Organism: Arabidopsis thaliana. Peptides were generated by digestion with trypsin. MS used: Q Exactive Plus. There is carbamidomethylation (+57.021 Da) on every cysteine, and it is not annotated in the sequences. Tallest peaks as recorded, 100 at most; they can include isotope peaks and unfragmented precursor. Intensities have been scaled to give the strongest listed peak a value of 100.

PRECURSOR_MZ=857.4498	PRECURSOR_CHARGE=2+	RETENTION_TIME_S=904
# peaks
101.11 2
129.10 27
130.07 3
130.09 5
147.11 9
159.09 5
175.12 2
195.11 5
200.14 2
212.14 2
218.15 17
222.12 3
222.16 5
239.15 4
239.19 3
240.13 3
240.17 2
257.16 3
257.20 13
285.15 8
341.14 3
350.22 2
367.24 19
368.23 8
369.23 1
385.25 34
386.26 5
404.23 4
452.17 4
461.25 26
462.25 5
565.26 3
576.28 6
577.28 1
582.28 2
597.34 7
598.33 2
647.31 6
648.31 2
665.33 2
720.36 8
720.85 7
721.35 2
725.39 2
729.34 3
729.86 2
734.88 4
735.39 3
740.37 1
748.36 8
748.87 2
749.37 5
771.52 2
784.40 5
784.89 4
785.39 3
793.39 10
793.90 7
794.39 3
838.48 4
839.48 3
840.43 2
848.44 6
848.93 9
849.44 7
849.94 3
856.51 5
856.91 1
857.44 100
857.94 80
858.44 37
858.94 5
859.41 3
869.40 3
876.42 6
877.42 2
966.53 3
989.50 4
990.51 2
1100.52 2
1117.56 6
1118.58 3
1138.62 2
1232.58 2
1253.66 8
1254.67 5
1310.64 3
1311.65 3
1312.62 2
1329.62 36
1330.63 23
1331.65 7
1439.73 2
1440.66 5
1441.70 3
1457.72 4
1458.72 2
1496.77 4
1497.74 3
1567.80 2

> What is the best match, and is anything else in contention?
KKQPDQLQTADGWAK - very high

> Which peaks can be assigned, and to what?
{"101.11": "a1", "129.10": "y1-18", "130.09": "y1-17", "147.11": "y1", "159.09": "immonium W", "200.14": "y2-18", "218.15": "y2", "239.19": "b2-18", "240.17": "b2-17", "257.16": "int(KQ)", "257.20": "b2", "341.14": "int(QPD)", "367.24": "b3-18", "368.23": "b3-17", "369.23": "b3-17+i", "385.25": "b3", "386.26": "b3+i", "404.23": "y3", "461.25": "y4", "462.25": "y4+i", "576.28": "y5", "577.28": "y5+i", "597.34": "b5", "647.31": "y6", "648.31": "y6+i", "665.33": "y12(2+)", "720.36": "y13-18(2+)", "725.39": "b6", "729.34": "y13(2+)", "740.37": "b13-17(2+)", "748.36": "y7", "749.37": "y7+i", "784.40": "b14(2+)", "784.89": "b14(2+)+i", "785.39": "b14(2+)+2i", "793.39": "y14(2+)", "793.90": "y14(2+)+i", "838.48": "b7", "839.48": "b7+i", "848.44": "p-18(2+)", "848.93": "p-17(2+)", "859.41": "y8-17", "876.42": "y8", "877.42": "y8+i", "966.53": "b8", "989.50": "y9", "990.51": "y9+i", "1100.52": "y10-17", "1117.56": "y10", "1138.62": "b10", "1232.58": "y11", "1253.66": "b11", "1254.67": "b11+i", "1310.64": "b12", "1311.65": "y12-18", "1312.62": "y12-17", "1329.62": "y12", "1330.63": "y12+i", "1331.65": "y12+2i", "1440.66": "y13-17", "1457.72": "y13", "1458.72": "y13+i", "1496.77": "b13", "1567.80": "b14"}

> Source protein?
Photosystem I reaction center subunit XI, chloroplastic (PSAL, Q9SUI4), residues 175 to 189; number of other genes with the same peptide: 1.

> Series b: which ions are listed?
b2, b3, b5, b6, b7, b8, b10, b11, b12, b13 and b14.

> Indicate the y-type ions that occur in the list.
y1, y2, y3, y4, y5, y6, y7, y8, y9, y10, y11, y12, y13 and y14.

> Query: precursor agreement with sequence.
+0.3 ppm, based on a calculated m/z of 857.4496.